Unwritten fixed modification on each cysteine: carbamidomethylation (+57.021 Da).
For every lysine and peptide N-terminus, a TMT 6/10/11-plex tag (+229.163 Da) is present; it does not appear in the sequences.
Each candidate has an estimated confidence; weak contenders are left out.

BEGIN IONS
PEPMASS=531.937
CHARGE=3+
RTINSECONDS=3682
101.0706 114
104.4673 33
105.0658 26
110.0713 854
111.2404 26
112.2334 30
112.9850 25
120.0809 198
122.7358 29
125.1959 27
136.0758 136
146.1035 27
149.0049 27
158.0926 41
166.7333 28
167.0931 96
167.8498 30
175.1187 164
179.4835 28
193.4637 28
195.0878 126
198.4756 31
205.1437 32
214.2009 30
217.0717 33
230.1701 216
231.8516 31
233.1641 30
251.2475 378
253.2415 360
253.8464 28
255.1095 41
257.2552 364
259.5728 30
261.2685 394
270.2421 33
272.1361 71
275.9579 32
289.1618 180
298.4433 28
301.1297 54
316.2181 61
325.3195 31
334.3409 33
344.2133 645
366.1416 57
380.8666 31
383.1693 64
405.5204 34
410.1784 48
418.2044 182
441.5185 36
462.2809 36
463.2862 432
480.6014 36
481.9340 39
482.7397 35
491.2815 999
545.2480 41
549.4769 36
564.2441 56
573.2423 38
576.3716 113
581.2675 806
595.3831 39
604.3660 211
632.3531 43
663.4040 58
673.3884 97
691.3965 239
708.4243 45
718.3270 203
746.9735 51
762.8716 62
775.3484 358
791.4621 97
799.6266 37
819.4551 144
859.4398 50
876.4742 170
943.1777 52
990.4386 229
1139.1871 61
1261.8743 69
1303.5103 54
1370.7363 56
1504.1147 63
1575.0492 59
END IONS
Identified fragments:
101.0706,imm Q
110.0713,imm H
120.0809,imm F
136.0758,imm Y
158.0926,y1-NH3
167.0931,internal-GH-CO
175.1187,y1
195.0878,internal-GH
230.1701,cleaved tag
272.1361,y2-NH3
289.1618,y2
301.1297,internal-HY
316.2181,a1
344.2133,b1
410.1784,internal-SQGH
418.2044,y3
463.2862,a2
491.2815,b2
564.2441,y4-NH3
576.3716,a3
581.2675,y4
604.3660,b3
663.4040,a4
673.3884,b4-H2O
691.3965,b4
718.3270,y5
775.3484,y6
791.4621,a5
819.4551,b5
876.4742,b6
990.4386,y8
Possible sequences:
1) NFISQGHYENR [near certain, 99%]
Modified residues: only the fixed ones | Cleavages seen: 10 of 10 | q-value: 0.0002 | Observed mass: 1592.789 Da | Order taken from the database: none

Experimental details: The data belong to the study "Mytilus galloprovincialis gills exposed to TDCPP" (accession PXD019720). Organism of origin: Mytilus galloprovincialis. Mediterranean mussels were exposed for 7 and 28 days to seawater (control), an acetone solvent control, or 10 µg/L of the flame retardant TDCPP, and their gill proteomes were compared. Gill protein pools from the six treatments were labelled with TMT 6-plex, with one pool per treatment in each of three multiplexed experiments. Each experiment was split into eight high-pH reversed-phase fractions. Sample conditions: run type: fraction series; material: gills; mixed conditions: control, solvent control (acetone) and TDCPP 10 µg/L at 7 and 28 days; extract: high pH reversed-phase peptide fraction; fraction: fraction 7. The digestion used trypsin. Source instrument: LTQ Orbitrap Elite.